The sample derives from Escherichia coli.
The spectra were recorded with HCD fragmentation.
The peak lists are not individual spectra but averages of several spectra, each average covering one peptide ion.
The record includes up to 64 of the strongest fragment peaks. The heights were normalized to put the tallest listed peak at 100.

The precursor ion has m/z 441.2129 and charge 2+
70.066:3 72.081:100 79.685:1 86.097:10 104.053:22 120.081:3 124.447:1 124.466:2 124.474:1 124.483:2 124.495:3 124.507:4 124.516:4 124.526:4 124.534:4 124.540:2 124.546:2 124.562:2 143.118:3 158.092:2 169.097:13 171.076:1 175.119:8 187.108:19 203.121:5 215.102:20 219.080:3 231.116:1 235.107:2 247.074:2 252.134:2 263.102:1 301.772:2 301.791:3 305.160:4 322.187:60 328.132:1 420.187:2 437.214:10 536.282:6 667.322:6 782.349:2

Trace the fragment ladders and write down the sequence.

The neutral mass of the precursor (m/z 441.2129, 2+) is 880.411 Da.

y ladder, read from the C-terminal end, beginning with water plus a proton (19.018):
y1 175.119: +156.101 = R
y2 322.187: +147.068 = F
y3 437.214: +115.027 = D
y4 536.282: +99.068 = V
y5 667.322: +131.040 = M
y6 782.349: +115.027 = D
The last y ion falls 99.07 short of MH+, which corresponds to V

The spectrum is assigned to VDMVDFR, calculated mass 880.411 Da.

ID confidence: 99%
Fragment ions: 72.081 -> immonium V; 322.187 -> y2; 104.053 -> immonium M; 215.102 -> b2; 187.108 -> a2; 437.214 -> y3; 175.119 -> y1; 667.322 -> y5; 536.282 -> y4; 203.121 -> internal MV-CO; 305.160 -> y2-NH3; 120.081 -> immonium F; 219.080 -> internal DM-CO; 782.349 -> y6; 158.092 -> y1-NH3; 420.187 -> y3-NH3; 247.074 -> internal DM; 235.107 -> internal DF-CO; 231.116 -> internal MV; 328.132 -> b3-H2O; 263.102 -> internal DF